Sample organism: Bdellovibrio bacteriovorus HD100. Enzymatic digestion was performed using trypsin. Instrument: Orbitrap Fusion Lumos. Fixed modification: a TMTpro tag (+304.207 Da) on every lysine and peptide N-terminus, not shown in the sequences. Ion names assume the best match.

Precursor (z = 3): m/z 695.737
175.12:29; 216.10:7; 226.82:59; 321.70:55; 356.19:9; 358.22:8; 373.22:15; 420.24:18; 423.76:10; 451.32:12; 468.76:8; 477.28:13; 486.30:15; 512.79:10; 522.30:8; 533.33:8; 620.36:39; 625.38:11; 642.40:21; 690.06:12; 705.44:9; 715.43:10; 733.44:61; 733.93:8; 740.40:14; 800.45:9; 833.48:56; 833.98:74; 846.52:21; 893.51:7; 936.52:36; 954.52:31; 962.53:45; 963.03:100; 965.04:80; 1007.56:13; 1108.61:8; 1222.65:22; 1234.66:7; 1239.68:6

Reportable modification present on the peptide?
None to report.

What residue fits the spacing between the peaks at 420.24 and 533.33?
Observed difference: 113.09. Matching residue: leucine or isoleucine (L/I). Residue mass: 113.08.

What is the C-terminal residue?
Residue: arginine (R).

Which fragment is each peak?
175.12 [y1+] | 373.22 [y3+] | 486.30 [y4+] | 642.40 [y5+] | 321.70 [y5++] | 477.28 [y8++] | 512.79 [y9++] | 1239.68 [y11+] | 833.48 [y15++] | 420.24 [b1+] | 533.33 [b2+] | 620.36 [b3+] | 733.44 [b4+] | 846.52 [b5+] | 800.45 [b12++] | 356.19 [y3-NH3+] | 625.38 [y5-NH3+] | 740.40 [y6-NH3+] | 936.52 [y8-NH3+] | 468.76 [y8-NH3++] | 1007.56 [y9-NH3+] | 1108.61 [y10-NH3+] | 1222.65 [y11-NH3+] | 715.43 [b4-H2O+] | 705.44 [a4+] | 690.06 [parent-NH3+++] | 216.10 [int NT] | 833.98 [y15++ M+1]

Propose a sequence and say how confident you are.
DLSLINTAPVDRLPTR
Assignment confidence: 99%

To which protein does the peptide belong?
Transcription-repair-coupling factor (mfd, Q6MGN1), residues 806 to 821.